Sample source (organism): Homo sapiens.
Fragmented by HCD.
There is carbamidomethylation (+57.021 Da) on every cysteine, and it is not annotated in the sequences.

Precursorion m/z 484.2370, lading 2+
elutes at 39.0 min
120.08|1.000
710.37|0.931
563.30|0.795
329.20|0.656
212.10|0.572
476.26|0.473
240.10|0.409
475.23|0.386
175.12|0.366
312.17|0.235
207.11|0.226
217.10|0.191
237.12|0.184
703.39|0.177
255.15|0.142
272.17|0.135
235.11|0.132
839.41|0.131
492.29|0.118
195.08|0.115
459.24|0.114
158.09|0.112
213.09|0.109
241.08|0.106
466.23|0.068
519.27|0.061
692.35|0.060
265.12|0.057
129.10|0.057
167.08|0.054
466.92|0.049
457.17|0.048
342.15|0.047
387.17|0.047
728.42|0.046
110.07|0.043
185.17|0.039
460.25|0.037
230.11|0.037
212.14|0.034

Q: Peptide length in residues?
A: Its length is 8 residues.

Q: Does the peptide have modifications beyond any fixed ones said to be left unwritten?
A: No, none to report.

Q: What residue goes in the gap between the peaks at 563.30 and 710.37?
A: The separation is 147.07, consistent with phenylalanine (F) at residue mass 147.07.

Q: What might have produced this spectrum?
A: QEFSFGPR (confidence 99%)

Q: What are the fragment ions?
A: 120.08 (imm F) | 710.37 (y6) | 563.30 (y5) | 329.20 (y3) | 476.26 (y4) | 240.10 (b2-H2O) | 475.23 (p-H2O(2+)) | 175.12 (y1) | 312.17 (y3-NH3) | 207.11 (int FS-CO) | 217.10 (int FS-H2O) | 255.15 (y2-NH3) | 272.17 (y2) | 235.11 (int FS) | 839.41 (y7) | 459.24 (y4-NH3) | 158.09 (y1-NH3) | 241.08 (b2-NH3) | 692.35 (y6-H2O) | 387.17 (b3-H2O) | 230.11 (a2)

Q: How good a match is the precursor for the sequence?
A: m/z (calc) = 484.2352; error = +3.6 ppm.

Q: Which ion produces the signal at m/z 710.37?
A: The peak at m/z 710.37 is the ion y6, which here means the last 6 residues (FSFGPR), charge 1+.

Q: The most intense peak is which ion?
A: m/z 120.08: imm F, the immonium ion of phenylalanine.

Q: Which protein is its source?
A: Archaemetzincin-1 (AMZ1, Q400G9), residues 8 to 15.